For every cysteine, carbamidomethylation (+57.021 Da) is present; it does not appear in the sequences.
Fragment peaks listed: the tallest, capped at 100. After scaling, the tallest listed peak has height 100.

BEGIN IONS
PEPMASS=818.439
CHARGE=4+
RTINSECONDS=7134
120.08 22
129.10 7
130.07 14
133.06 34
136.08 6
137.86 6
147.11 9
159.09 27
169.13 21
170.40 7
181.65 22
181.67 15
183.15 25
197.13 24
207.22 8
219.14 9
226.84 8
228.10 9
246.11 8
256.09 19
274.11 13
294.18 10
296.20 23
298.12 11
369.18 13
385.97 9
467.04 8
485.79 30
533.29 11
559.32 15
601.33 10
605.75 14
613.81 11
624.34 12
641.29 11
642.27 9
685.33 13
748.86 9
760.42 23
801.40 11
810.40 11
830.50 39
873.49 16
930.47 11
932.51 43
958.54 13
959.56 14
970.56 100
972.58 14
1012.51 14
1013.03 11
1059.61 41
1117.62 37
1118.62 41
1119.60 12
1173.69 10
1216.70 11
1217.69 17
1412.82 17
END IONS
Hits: {"KPITYDTLWQADTDPLPVVFPIVQGELSK": "90%"}
Elemental formula: C153H236N34O45
Monoisotopic mass: 3269.7224 Da
Matched intensity: 42%
Bond coverage: 10 of 28
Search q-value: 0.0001
Observed mass: 3269.727 Da
Order taken from the database: K1-L8, W9-Q10, A11-L16, P17-V18, V23-Q24, G25-S28
Assigned peaks:
970.56	y9
932.51	b8
1117.62	y10
485.79	y9^2+
159.09	Imm-W
760.42	y7
296.20	internal PVV
120.08	Imm-F
1412.82	y13
873.49	y8
559.32	y10^2+
624.34	internal PIVQGE
1013.03	y19^2+
533.29	y5
1216.70	y11
801.40	b7-H2O
147.11	y1
129.10	y1-H2O
136.08	Imm-Y

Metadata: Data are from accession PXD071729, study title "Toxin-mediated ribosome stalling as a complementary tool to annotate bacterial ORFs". Source species: Mycobacterium tuberculosis H37Rv. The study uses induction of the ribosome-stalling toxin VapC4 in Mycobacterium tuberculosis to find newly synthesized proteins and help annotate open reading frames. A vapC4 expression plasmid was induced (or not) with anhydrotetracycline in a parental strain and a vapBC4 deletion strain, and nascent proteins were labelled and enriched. Proteins were proteolysed with trypsin. MS instrument: Orbitrap Eclipse.